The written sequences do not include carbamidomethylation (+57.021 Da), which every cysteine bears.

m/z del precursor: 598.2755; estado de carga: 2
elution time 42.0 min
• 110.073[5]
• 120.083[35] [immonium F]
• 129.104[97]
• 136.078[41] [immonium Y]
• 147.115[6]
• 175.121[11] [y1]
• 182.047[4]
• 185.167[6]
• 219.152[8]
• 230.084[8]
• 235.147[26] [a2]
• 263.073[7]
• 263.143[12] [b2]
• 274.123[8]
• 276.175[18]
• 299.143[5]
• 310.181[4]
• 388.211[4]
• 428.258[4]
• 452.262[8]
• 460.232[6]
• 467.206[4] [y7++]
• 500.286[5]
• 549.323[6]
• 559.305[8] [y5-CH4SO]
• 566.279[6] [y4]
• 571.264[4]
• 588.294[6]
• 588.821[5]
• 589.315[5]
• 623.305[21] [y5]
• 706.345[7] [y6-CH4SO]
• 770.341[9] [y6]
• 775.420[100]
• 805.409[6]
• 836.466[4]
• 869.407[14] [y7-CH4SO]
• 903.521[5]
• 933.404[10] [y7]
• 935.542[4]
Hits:
  VYYM(+15.99)GPM(+15.99)FR [0.99]
Molecular formula: C55H78N12O14S2; Precursor mass error: +13.6 ppm; Intensity explained: 37%; Precursor neutral mass: 1194.536 Da

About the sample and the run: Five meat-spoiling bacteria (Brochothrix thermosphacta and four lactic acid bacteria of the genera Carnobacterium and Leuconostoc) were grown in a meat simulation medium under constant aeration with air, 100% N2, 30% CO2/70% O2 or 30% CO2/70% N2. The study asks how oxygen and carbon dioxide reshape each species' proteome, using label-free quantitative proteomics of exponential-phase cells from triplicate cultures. Conditions of this sample: material: bacterial cells; medium: meat simulation medium; time: exponential growth phase. Protease: trypsin. The mass spectrometer used was Q Exactive HF-X, with HCD as the fragmentation method.